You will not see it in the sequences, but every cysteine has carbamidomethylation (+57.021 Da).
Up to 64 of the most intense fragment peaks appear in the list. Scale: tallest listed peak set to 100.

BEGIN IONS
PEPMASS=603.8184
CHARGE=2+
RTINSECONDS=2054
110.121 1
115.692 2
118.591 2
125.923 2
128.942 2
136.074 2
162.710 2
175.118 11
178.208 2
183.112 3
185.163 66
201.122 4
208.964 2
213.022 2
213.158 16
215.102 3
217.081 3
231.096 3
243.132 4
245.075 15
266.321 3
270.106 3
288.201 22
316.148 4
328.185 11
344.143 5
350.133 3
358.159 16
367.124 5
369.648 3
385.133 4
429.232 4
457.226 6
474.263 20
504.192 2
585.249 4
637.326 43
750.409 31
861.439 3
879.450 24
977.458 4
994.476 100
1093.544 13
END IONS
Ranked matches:
* LVDELYGEIR (0.99)
Modified residues: none | Share of listed intensity explained: 89% | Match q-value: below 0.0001 | From protein: 2OG-Fe(II) oxygenase (Fjoh_2839, A5FG14) | Species: Flavobacterium johnsoniae | Residues whose order the peaks leave open: G7-E8
Interpreted peaks:
| m/z | ion |
|---|---|
| 136.074 | imm. Y |
| 175.118 | y1 |
| 185.163 | a2 |
| 213.158 | b2 |
| 215.102 | int VD |
| 217.081 | int DE-CO |
| 243.132 | int EL |
| 245.075 | int DE |
| 288.201 | y2 |
| 328.185 | b3 |
| 344.143 | int VDE |
| 350.133 | int YGE |
| 358.159 | int DEL |
| 429.232 | a4 |
| 457.226 | b4 |
| 474.263 | y4 |
| 637.326 | y5 |
| 750.409 | y6 |
| 861.439 | y7-H2O |
| 879.450 | y7 |
| 977.458 | y8-NH3 |
| 994.476 | y8 |
| 1093.544 | y9 |

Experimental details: Organism(s): Flavobacterium johnsoniae UW101. Sample conditions: strain: UW101; material: soluble fraction; extract: SDS-PAGE gel bands, trypsin digest. The digest was prepared with trypsin. Acquired on Orbitrap Fusion Lumos.